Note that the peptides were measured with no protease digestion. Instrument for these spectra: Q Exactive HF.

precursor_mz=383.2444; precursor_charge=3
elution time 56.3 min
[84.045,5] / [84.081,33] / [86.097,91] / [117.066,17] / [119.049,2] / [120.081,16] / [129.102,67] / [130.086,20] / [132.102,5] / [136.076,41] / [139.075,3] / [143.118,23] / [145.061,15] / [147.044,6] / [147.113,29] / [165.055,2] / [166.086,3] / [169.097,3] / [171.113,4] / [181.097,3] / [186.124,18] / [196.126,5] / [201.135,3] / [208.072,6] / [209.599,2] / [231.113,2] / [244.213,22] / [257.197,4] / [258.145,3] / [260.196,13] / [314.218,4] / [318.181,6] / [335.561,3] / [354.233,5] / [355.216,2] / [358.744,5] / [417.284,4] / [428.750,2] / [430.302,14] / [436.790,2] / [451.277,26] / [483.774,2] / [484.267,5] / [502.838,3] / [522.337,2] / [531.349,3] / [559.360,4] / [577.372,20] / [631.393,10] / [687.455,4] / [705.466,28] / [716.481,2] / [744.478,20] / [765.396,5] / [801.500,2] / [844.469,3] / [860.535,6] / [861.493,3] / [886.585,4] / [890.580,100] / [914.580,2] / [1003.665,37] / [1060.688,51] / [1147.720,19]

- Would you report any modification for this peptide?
  No, there is none to report.

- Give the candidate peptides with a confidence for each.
  1) SGIGKKFGLLK [99%]

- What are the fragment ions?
  y8: 890.580
Imm-L/I: 86.097
y1-H2O: 129.102
y10: 1060.688
y9: 1003.665
Imm-K-NH3: 84.081
y1: 147.113
y6: 705.466
internal GI-CO: 143.118
y5: 577.372
y1-NH3: 130.086
precursor: 1147.720
internal GK: 186.124
a2: 117.066
Imm-F: 120.081
b2: 145.061
y4: 430.302
y2: 260.196
internal FGL: 318.181
y10^3: 354.233
internal GKK: 314.218
internal GI: 171.113
y7^2: 417.284
internal KK: 257.197
b3: 258.145
y10-NH3^2: 522.337